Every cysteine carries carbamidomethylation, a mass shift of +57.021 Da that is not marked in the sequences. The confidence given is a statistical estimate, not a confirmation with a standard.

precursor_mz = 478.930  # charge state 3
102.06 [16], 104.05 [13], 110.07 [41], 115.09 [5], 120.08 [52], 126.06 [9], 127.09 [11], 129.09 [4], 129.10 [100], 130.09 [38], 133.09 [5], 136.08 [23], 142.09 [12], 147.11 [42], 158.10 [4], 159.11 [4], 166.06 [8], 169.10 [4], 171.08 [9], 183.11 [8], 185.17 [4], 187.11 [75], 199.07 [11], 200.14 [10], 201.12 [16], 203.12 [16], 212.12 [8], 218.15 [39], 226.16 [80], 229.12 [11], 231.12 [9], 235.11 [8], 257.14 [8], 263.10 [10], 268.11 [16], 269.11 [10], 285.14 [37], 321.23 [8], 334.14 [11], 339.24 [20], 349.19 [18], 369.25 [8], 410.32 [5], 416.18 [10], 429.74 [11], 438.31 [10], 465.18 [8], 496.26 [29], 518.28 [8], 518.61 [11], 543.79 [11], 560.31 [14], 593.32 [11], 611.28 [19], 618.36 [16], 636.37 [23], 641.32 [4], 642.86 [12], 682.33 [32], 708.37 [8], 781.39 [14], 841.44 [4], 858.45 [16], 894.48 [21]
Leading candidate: ESVPKLVADFMAK (very high, 99%)
Modified residues: none
Molecular formula: C65H107N15O19S
Source protein: Alcohol dehydrogenase 1C (ADH1C, P00326)
Position in protein: 327-339
Taxon: Homo sapiens
Peak assignments:
102.06 [16] <a1>, 104.05 [13] <Imm-M>, 110.07 [41] <none>, 115.09 [5] <none>, 120.08 [52] <Imm-F>, 126.06 [9] <none>, 127.09 [11] <none>, 129.09 [4] <none>, 129.10 [100] <y1-H2O>, 130.09 [38] <y1-NH3>, 133.09 [5] <none>, 136.08 [23] <none>, 142.09 [12] <none>, 147.11 [42] <y1>, 158.10 [4] <none>, 159.11 [4] <none>, 166.06 [8] <none>, 169.10 [4] <none>, 171.08 [9] <none>, 183.11 [8] <none>, 185.17 [4] <none>, 187.11 [75] <none>, 199.07 [11] <b2-H2O>, 200.14 [10] <y2-H2O>, 201.12 [16] <y2-NH3>, 203.12 [16] <none>, 212.12 [8] <none>, 218.15 [39] <y2>, 226.16 [80] <none>, 229.12 [11] <none>, 231.12 [9] <none>, 235.11 [8] <none>, 257.14 [8] <none>, 263.10 [10] <none>, 268.11 [16] <none>, 269.11 [10] <none>, 285.14 [37] <none>, 321.23 [8] <none>, 334.14 [11] <internal-ADF>, 339.24 [20] <internal-PKL>, 349.19 [18] <y3>, 369.25 [8] <none>, 410.32 [5] <none>, 416.18 [10] <none>, 429.74 [11] <none>, 438.31 [10] <internal-VPKL>, 465.18 [8] <internal-ADFM>, 496.26 [29] <y4>, 518.28 [8] <none>, 518.61 [11] <none>, 543.79 [11] <b10²⁺>, 560.31 [14] <y10²⁺>, 593.32 [11] <none>, 611.28 [19] <y5>, 618.36 [16] <none>, 636.37 [23] <b6-H2O>, 641.32 [4] <none>, 642.86 [12] <none>, 682.33 [32] <y6>, 708.37 [8] <none>, 781.39 [14] <y7>, 841.44 [4] <none>, 858.45 [16] <none>, 894.48 [21] <y8>

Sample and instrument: The sample originates from Homo sapiens. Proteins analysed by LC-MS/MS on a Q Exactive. The sample: method: Q Exactive, LC-MS/MS. The protease here was trypsin. Fragmentation: HCD.